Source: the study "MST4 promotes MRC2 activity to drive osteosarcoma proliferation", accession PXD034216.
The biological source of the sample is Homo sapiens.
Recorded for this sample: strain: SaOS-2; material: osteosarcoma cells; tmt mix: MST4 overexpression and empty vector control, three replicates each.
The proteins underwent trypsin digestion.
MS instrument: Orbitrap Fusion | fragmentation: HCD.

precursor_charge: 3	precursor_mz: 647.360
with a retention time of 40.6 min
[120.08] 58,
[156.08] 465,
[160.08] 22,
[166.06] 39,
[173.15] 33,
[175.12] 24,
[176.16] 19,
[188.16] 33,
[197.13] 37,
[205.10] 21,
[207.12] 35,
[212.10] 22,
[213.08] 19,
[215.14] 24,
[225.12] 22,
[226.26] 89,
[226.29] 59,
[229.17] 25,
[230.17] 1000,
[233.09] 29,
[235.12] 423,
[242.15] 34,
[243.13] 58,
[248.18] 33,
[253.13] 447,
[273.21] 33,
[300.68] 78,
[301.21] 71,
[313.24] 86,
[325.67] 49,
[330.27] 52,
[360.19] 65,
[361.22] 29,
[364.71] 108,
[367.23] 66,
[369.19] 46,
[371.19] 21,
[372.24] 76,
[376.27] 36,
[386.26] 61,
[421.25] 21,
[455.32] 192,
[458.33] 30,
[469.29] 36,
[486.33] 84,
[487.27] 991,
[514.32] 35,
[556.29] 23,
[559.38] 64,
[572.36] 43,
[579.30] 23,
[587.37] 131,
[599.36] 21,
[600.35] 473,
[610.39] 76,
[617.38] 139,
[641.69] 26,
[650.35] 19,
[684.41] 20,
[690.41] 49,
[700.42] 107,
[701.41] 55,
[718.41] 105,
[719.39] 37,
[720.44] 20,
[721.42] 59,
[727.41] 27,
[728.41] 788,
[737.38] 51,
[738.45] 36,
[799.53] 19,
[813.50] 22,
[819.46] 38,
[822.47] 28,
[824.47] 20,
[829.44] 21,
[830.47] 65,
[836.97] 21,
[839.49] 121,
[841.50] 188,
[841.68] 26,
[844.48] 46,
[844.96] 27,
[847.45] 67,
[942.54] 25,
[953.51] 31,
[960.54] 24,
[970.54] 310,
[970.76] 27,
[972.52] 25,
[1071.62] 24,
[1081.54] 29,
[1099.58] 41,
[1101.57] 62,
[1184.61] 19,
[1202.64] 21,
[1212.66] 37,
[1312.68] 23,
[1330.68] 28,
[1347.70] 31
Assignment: [+229.1629]-AADLQLEMTQK[+229.1629]PH
Probability correct: 99%
Elemental formula: C79[13C]8H144N20[15N]2O25S
Monoisotopic mass: 1939.0603 Da
Intensity explained: 74%
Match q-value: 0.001
Source protein: Branched-chain-amino-acid aminotransferase, mitochondrial (BCAT2, O15382)
Precursor neutral mass: 1939.058 Da
Termini: one end was not made by the enzyme
Order taken from the database: none
Ion assignments:
156.08 → y1
253.13 → y2
610.39 → y3
738.45 → y4
839.49 → y5
1099.58 → y7
1212.66 → y8
727.41 → y10 2+
301.21 → b1
372.24 → b2
487.27 → b3
600.35 → b4
728.41 → b5
841.50 → b6
970.54 → b7
1101.57 → b8
1202.64 → b9
1330.68 → b10
844.48 → b11 2+
235.12 → y2-H2O
721.42 → y4-NH3
361.22 → y4-NH3 2+
822.47 → y5-NH3
718.41 → y10-H2O 2+
824.47 → b6-NH3
953.51 → b7-NH3
1184.61 → b9-H2O
1312.68 → b10-H2O
273.21 → a1
572.36 → a4
700.42 → a5
813.50 → a6
942.54 → a7
641.69 → p-NH3 3+
205.10 → int(MT-CO)
215.14 → int(LE-CO)
225.12 → int(LE-H2O)
233.09 → int(MT)
242.15 → int(LQ)
243.13 → int(LE)
371.19 → int(QLE)
455.32 → int(K[+229.1629]P)
587.37 → int(TQK[+229.1629])
230.17 → cleaved tag